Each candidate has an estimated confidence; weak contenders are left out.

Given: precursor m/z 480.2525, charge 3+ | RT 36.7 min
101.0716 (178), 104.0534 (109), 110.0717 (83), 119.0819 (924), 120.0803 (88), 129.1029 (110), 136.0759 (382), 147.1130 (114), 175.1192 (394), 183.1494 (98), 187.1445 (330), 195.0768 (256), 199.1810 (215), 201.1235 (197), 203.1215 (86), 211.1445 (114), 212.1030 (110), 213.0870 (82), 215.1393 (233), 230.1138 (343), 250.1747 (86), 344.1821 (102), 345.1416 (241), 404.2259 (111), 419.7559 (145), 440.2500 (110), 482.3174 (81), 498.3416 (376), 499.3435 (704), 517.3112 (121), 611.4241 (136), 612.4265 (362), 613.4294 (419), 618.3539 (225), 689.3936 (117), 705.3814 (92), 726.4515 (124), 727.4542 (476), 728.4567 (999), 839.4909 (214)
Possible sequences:
- TIEVQYSELQTK (90%)
Chemical formula: C63H103N15O23
Error: +0.4 ppm
Share of listed intensity explained: 16%
Bond coverage: 4 of 11
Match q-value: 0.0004
Peak annotations: y1 147.1130 | y6 705.3814 | b2 215.1393 | b3 344.1821 | y1-H2O 129.1029 | a2 187.1445 | Q immonium 101.0716 | Y immonium 136.0759

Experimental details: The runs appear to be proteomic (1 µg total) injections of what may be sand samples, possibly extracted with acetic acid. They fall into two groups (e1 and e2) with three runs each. Enzyme: trypsin. These are HCD spectra.